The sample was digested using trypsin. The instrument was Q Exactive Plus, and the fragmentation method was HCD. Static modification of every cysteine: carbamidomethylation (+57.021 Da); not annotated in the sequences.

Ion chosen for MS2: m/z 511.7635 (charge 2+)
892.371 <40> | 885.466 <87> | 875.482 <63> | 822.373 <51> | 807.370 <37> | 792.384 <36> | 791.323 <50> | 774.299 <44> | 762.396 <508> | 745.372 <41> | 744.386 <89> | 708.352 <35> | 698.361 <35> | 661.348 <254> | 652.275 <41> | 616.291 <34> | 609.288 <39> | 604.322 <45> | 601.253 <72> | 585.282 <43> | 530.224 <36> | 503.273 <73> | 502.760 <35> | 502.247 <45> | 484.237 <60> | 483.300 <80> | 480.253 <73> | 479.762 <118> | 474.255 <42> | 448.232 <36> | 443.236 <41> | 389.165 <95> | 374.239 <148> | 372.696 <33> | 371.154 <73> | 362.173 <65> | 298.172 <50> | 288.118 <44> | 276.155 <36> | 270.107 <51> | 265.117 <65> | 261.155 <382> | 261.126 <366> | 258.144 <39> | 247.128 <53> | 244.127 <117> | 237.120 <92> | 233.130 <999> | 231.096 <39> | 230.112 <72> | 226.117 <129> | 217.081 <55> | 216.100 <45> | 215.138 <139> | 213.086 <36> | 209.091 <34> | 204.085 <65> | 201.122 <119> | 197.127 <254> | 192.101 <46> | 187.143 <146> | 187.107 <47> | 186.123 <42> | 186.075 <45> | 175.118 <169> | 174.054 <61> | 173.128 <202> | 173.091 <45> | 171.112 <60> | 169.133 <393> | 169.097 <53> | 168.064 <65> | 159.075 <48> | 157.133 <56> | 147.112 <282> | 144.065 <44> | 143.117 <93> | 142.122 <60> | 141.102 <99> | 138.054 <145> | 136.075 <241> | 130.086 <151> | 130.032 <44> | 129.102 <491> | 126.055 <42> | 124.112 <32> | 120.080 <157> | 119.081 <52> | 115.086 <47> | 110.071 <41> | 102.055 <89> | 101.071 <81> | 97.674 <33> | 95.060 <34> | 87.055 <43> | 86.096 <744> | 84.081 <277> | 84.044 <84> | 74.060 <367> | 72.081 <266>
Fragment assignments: 147.112 y(1), 261.155 y(2), 374.239 y(3), 604.322 y(5), 661.348 y(6), 762.396 y(7), 875.482 y(8), 261.126 b(2), 362.173 b(3), 129.102 y(1)-18, 130.086 y(1)-17, 244.127 y(2)-17, 744.386 y(7)-18, 745.372 y(7)-17, 372.696 y(7)-18^2+, 197.127 b(2)-64, 585.282 b(6)-64, 233.130 a(2), 479.762 p-64^2+, 502.760 p-18^2+, 270.107 internal-GTE-18, 288.118 internal-GTE, 389.165 internal-TGTE, 74.060 imm T, 84.044 imm E-18, 84.081 imm K-17, 86.096 imm L/I, 87.055 imm N, 102.055 imm E
What it could be:
1) M(ox)LTGTEINK (prob. 99%)
Formula: C42H75N11O16S; Error: +1.0 ppm; Explained intensity: 55%; Cleavages seen: 7 of 8; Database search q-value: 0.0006; Precursor neutral mass: 1021.512 Da; Residues whose order the peaks leave open: T5-E6